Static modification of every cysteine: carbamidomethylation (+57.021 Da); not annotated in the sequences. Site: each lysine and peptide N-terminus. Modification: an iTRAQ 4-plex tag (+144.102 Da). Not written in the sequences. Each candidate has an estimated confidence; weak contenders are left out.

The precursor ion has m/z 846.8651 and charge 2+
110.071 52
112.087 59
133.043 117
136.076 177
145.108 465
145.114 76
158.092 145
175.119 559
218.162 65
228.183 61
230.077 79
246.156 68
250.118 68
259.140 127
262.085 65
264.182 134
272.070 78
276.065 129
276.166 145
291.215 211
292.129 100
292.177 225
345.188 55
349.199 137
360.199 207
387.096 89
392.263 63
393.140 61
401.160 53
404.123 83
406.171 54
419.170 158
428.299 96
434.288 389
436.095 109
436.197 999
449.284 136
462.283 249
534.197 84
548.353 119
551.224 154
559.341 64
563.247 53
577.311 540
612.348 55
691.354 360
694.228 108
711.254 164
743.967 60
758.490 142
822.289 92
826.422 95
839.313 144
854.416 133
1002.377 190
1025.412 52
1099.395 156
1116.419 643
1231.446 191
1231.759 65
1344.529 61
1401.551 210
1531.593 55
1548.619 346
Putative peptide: FGLDNYQCDCTR, 99%
Monoisotopic mass: 1691.7154 Da
Bonds covered: 11 of 11
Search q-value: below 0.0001
Protein: Prostaglandin G/H synthase 1 (Ptgs1, P22437)
Residues: 52-63
Order taken from the database: none
Ions assigned: {"175.119": "y1", "276.166": "y2", "436.197": "y3", "551.224": "y4", "711.254": "y5", "839.313": "y6", "1002.377": "y7", "1116.419": "y8", "1231.446": "y9", "1344.529": "y10", "1401.551": "y11", "292.177": "b1", "349.199": "b2", "462.283": "b3", "577.311": "b4", "691.354": "b5", "854.416": "b6", "158.092": "y1-NH3", "259.140": "y2-NH3", "419.170": "y3-NH3", "534.197": "y4-NH3", "694.228": "y5-NH3", "822.289": "y6-NH3", "1099.395": "y8-NH3", "264.182": "a1", "434.288": "a3", "826.422": "a6", "230.077": "internal DN", "262.085": "internal CT", "276.065": "internal CD", "292.129": "internal YQ", "393.140": "internal DNY", "404.123": "internal QCD", "406.171": "internal NYQ", "436.095": "internal CDC", "112.087": "imm. R-NH3", "133.043": "imm. C(cam)", "136.076": "imm. Y", "145.108": "tag ion"}

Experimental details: The sample comes from Mus musculus. Sample details: material: sperm; itraq mix: Cmtm4 knockout and wild type. The protease here was trypsin. Spectrometer: Q Exactive.